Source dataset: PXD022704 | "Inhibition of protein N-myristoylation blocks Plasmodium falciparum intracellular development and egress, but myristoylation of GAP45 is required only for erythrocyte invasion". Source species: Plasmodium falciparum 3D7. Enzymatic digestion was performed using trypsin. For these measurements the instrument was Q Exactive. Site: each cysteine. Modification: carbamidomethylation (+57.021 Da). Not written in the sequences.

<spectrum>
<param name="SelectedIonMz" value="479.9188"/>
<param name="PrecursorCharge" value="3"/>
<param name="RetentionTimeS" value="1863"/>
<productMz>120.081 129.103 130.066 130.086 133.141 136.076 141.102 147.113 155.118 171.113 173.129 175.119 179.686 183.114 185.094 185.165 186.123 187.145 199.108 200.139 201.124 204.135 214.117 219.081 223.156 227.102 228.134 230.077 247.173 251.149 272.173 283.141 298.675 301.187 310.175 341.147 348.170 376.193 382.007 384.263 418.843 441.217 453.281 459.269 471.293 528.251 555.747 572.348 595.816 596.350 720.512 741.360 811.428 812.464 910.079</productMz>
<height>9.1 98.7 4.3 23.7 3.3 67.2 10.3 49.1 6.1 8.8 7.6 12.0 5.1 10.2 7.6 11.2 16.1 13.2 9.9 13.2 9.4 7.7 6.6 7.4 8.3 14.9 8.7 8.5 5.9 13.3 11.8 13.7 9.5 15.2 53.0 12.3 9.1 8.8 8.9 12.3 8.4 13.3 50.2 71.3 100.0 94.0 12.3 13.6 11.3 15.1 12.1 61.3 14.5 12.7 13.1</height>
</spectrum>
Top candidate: KLAASPENVSMYK
Chance of being right: 0.99
Formula: C63H104N16O20S
Calculated mass: 1436.7334 Da
Intensity explained: 63%
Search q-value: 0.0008
Organism: Plasmodium falciparum
Labelled peaks: b5 at 471.293; y1-18 at 129.103; y4 at 528.251; immonium Y at 136.076; y6 at 741.360; y2 at 310.175; b5-18 at 453.281; y1 at 147.113; y1-17 at 130.086; int. NV-28 at 186.123; int. PE at 227.102; b8 at 811.428; y3 at 441.217; b4 at 384.263; int. PEN at 341.147; int. PE-28 at 199.108; int. SP at 185.094; int. SM at 219.081; int. NV at 214.117